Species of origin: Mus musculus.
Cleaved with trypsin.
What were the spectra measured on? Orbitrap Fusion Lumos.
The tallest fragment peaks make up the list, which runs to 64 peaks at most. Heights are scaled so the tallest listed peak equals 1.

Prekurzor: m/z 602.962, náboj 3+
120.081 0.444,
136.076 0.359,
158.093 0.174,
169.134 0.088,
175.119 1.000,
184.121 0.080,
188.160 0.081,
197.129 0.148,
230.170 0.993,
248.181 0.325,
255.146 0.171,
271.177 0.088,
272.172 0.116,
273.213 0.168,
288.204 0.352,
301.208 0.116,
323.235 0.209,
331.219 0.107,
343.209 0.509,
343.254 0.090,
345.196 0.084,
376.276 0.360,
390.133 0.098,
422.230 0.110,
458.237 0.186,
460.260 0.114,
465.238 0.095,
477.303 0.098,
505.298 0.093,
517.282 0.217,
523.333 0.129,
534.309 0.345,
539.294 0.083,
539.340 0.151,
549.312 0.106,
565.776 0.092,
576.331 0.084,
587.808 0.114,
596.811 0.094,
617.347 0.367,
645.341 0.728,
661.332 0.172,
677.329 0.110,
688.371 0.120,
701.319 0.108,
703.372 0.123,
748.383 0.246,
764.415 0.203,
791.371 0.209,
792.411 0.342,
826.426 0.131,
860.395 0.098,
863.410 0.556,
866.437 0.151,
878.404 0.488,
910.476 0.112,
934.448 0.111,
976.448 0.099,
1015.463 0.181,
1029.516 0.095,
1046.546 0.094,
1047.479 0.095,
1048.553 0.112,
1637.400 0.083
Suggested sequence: [TMT6plex]-TEGQFHSNMEELR - 99%
Modifications: a TMT 6/10/11-plex tag on the N-terminus
Matched intensity: 48%
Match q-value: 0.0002
Stretches of unproven order: M9-E11
Ions assigned:
120.081 0.444 "imm F",
136.076 0.359 "?",
158.093 0.174 "y_1-NH3",
169.134 0.088 "?",
175.119 1.000 "y_1",
184.121 0.080 "?",
188.160 0.081 "?",
197.129 0.148 "?",
230.170 0.993 "intact tag",
248.181 0.325 "?",
255.146 0.171 "?",
271.177 0.088 "y_2-NH3",
272.172 0.116 "?",
273.213 0.168 "?",
288.204 0.352 "y_2",
301.208 0.116 "?",
323.235 0.209 "?",
331.219 0.107 "b_1",
343.209 0.509 "?",
343.254 0.090 "?",
345.196 0.084 "?",
376.276 0.360 "?",
390.133 0.098 "internal MEE",
422.230 0.110 "?",
458.237 0.186 "?",
460.260 0.114 "b_2",
465.238 0.095 "b_6(2+)",
477.303 0.098 "?",
505.298 0.093 "?",
517.282 0.217 "b_3",
523.333 0.129 "?",
534.309 0.345 "?",
539.294 0.083 "?",
539.340 0.151 "?",
549.312 0.106 "?",
565.776 0.092 "b_8(2+)",
576.331 0.084 "?",
587.808 0.114 "?",
596.811 0.094 "?",
617.347 0.367 "a_4",
645.341 0.728 "b_4",
661.332 0.172 "?",
677.329 0.110 "y_5",
688.371 0.120 "?",
701.319 0.108 "?",
703.372 0.123 "?",
748.383 0.246 "?",
764.415 0.203 "a_5",
791.371 0.209 "y_6",
792.411 0.342 "b_5",
826.426 0.131 "?",
860.395 0.098 "y_7-H2O",
863.410 0.556 "?",
866.437 0.151 "?",
878.404 0.488 "y_7",
910.476 0.112 "?",
934.448 0.111 "?",
976.448 0.099 "?",
1015.463 0.181 "y_8",
1029.516 0.095 "?",
1046.546 0.094 "?",
1047.479 0.095 "?",
1048.553 0.112 "?",
1637.400 0.083 "?"